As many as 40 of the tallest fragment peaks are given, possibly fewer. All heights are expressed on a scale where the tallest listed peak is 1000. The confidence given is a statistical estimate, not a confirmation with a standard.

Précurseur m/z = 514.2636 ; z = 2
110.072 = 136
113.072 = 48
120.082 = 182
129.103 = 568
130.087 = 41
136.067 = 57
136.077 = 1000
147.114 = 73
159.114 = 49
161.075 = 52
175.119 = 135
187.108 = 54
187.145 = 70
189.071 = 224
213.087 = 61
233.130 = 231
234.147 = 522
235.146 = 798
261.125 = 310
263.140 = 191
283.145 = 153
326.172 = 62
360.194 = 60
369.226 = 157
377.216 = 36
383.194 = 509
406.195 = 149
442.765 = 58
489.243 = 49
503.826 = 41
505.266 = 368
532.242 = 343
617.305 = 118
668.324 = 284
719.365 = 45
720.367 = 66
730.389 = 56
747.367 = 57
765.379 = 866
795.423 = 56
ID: no reliable match
Precursor neutral mass: 1026.513 Da

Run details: Sample source (organism): Homo sapiens. Fragmentation = HCD.